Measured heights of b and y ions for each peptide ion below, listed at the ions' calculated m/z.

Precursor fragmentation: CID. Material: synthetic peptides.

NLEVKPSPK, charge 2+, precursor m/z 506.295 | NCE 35
228.134	34 b2
244.166	8 y2
328.211	3 y6^2
331.198	2 y3
341.200	3 b6^2
357.177	31 b3
392.732	16 y7^2
428.250	32 y4
433.243	1 b8^2
449.274	33 y8^2
456.245	12 b4
556.345	30 y5
655.414	68 y6
768.425	6 b7
784.456	100 y7
865.478	2 b8
897.540	1 y8

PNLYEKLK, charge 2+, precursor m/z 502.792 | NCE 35
147.113	3 y1
212.103	63 b2
260.197	10 y2
325.187	32 b3
388.292	22 y3
397.245	3 y6^2
429.740	3 b7^2
454.266	22 y7^2
488.250	28 b4
517.334	20 y4
617.293	20 b5
680.398	92 y5
745.388	18 b6
793.482	100 y6
858.472	38 b7
907.525	35 y7

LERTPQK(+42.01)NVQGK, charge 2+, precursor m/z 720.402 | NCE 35
204.134	5 y2
243.134	2 b2
332.193	21 y3
399.235	21 b3
431.261	15 y4
448.253	4 b7^2
470.764	2 y8^2
500.283	26 b4
505.275	12 b8^2
545.304	30 y5
554.809	22 b9^2
597.336	1 b5
599.339	62 y10^2
618.838	11 b10^2
647.349	14 b11^2
663.860	8 y11^2
715.410	5 y6
725.394	14 b6
843.468	2 y7
895.500	59 b7
940.521	45 y8
1009.543	45 b8
1041.569	27 y9
1108.611	100 b9
1197.670	2 y10
1236.670	79 b10
1293.691	21 b11

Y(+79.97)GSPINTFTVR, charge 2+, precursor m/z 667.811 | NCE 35
274.187	10 y2
301.058	15 b2
312.179	1 y5^2
375.235	41 y3
388.090	42 b3
425.743	1 y7^2
474.269	82 y8^2
485.143	4 b4
517.785	34 y9^2
522.303	56 y4
546.296	7 y10^2
598.227	38 b5
623.351	43 y5
712.270	13 b6
737.394	89 y6
813.318	21 b7
850.478	9 y7
947.531	100 y8
960.386	19 b8
1034.563	2 y9
1061.434	6 b9
1091.584	3 y10
1160.502	13 b10

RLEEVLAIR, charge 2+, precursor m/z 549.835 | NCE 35
175.119	33 y1
270.192	8 b2
288.203	5 y2
359.240	7 y3
370.719	2 b6^2
399.235	28 b3
406.237	5 b7^2
472.324	10 y4
528.278	46 b4
571.393	58 y5
627.346	27 b5
700.435	51 y6
740.430	44 b6
811.467	100 b7
829.478	39 y7
924.551	78 b8
942.562	52 y8

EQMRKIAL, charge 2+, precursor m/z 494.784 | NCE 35
203.139	8 y2
258.108	4 b2
366.233	4 y6^2
393.718	29 b6^2
429.237	100 b7^2
430.263	58 y7^2
444.318	12 y4
600.419	12 y5
673.345	8 b5
731.460	8 y6
786.429	12 b6
857.466	12 b7

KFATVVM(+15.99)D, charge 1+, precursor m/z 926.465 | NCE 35
276.171	2 b2
281.080	1 y2
347.208	4 b3
380.149	7 y3
448.255	10 b4
479.217	3 y4
547.324	61 b5
580.265	11 y5
646.392	100 b6
651.302	10 y6
793.428	60 b7
798.370	23 y7

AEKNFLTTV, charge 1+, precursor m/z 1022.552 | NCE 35
433.266	2 y4
443.225	11 b4
580.334	1 y5
590.293	25 b5
694.377	5 y6
703.377	95 b6
804.425	100 b7
822.472	44 y7
905.473	98 b8
951.515	5 y8

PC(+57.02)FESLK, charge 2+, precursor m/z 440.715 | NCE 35
147.113	9 y1
258.091	36 b2
260.197	3 y2
347.229	20 y3
392.189	4 y6^2
405.159	7 b3
476.271	8 y4
534.202	22 b4
621.234	5 b5
623.340	100 y5
734.318	6 b6
783.371	58 y6